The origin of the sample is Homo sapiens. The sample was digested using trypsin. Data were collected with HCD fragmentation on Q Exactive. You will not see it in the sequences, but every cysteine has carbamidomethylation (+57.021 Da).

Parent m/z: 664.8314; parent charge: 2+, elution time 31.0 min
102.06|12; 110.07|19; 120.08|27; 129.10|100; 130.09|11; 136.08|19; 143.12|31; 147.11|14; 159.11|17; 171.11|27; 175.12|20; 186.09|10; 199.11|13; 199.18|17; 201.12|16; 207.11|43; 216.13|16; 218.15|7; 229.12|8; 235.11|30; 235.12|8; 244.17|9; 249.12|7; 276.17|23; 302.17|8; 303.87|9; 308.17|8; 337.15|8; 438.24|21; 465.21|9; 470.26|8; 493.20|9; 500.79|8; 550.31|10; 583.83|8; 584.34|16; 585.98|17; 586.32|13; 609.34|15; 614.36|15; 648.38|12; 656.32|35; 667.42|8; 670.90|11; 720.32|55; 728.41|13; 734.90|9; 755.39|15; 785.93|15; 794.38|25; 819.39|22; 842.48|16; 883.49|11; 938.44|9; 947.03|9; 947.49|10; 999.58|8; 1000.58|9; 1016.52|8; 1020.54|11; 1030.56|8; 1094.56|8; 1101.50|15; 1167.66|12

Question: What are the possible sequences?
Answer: {"SFFKVPEM[Oxidation]EAK": 0.99}

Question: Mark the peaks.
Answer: y1 147.11 | y2 218.15 | y6 720.32 | y7 819.39 | y8 947.49 | y9 1094.56 | b2 235.11 | b5 609.34 | y1-H2O 129.10 | y1-NH3 130.09 | y2-NH3 201.12 | y7-CH4SO 755.39 | y8-CH4SO 883.49 | y9-CH4SO 1030.56 | a2 207.11 | precursor-NH3^2 656.32 | imm(E) 102.06 | imm(F) 120.08

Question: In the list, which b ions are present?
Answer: b2 and b5.

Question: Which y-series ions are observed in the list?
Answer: y1, y2, y6, y7, y8 and y9.

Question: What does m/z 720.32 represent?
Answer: m/z 720.32 = y6; the last 6 residues (PEMEAK), charge 1+.